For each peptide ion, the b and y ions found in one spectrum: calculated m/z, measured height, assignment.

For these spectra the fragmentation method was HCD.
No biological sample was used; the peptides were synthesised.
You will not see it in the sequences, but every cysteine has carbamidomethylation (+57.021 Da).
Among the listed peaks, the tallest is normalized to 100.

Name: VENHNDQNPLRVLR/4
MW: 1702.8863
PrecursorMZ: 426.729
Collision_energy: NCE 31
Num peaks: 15
175.119 21 y1
229.118 9 b2
251.841 3 y6^3+
328.732 3 y5^2+
377.258 38 y6^2+
387.271 5 y3
434.280 21 y7^2+
454.585 72 y11^3+
492.599 26 y12^3+
498.309 63 y8^2+
535.613 35 y13^3+
555.823 33 y9^2+
612.844 100 y10^2+
681.373 24 y11^2+
738.395 12 y12^2+

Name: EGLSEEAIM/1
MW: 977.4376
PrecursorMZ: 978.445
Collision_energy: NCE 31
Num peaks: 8
187.071 44 b2
263.142 24 y2
300.155 35 b3
387.187 25 b4
516.230 25 b5
645.273 33 b6
716.310 100 b7
829.394 20 b8

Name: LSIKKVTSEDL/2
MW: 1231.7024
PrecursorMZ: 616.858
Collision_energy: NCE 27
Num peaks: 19
132.102 19 y1
201.123 33 b2
247.129 24 y2
376.171 6 y3
463.203 4 y4
493.798 18 b9^2+
516.800 23 y9^2+
551.311 100 b10^2+
560.316 78 y10^2+
570.397 5 b5
669.466 10 b6
770.513 7 b7
791.415 12 y7
857.545 3 b8
919.509 15 y8
986.588 5 b9
1032.594 11 y9
1101.615 6 b10
1119.626 10 y10

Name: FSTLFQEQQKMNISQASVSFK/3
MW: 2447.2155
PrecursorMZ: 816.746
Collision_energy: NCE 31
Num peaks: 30
147.113 48 y1
235.108 30 b2
284.160 22 y5^2+
294.181 38 y2
336.155 20 b3
381.213 73 y3
427.224 5 y8^2+
449.239 12 b4
480.282 27 y4
567.314 38 y5
638.351 38 y6
670.356 12 y12^2+
766.409 25 y7
798.414 10 y14^2+
853.441 100 y8
862.935 20 y15^2+
926.965 18 y16^2+
966.525 27 y9
981.468 10 b8
1000.499 45 y17^2+
1034.512 10 b18^2+
1057.041 12 y18^2+
1080.568 43 y10
1107.565 15 y19^2+
1151.081 8 y20^2+
1151.562 8 b20^2+
1211.609 32 y11
1339.704 15 y12
1467.762 8 y13
1595.789 5 b13

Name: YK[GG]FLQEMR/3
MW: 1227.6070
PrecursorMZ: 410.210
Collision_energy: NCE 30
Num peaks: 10
136.074 61 imm(Y)
175.119 53 y1
306.159 73 y2
406.208 23 b2
435.202 100 y3
553.277 46 b3
563.261 83 y4
666.361 17 b4
676.345 18 y5
823.413 23 y6

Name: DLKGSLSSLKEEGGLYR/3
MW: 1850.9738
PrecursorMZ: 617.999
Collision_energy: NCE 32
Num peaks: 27
175.119 30 y1
229.118 11 b2
338.182 4 y2
414.235 2 b4
476.248 26 y8^2+
501.267 2 b5
508.288 6 y4
532.790 4 y9^2+
565.309 35 y5
576.306 6 y10^2+
579.822 4 b11^2+
614.351 6 b6
619.822 13 y11^2+
644.343 4 b12^2+
676.364 13 y12^2+
694.352 35 y6
701.383 4 b7
719.880 11 y13^2+
748.391 100 y14^2+
788.415 4 b8
812.439 46 y15^2+
823.394 57 y7
901.499 6 b9
951.489 33 y8
1064.573 4 y9
1151.605 4 y10
1238.638 4 y11

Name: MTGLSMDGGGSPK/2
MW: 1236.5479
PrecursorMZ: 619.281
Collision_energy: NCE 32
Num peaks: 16
147.113 2 y1
233.095 32 b2
244.166 26 y2
290.117 28 b3
331.198 6 y3
388.219 2 y4
403.201 3 b4
445.241 5 y5
502.262 29 y6
553.761 2 y12^2+
617.289 29 y7
748.329 34 y8
835.361 100 y9
948.445 11 y10
1005.467 66 y11
1106.515 24 y12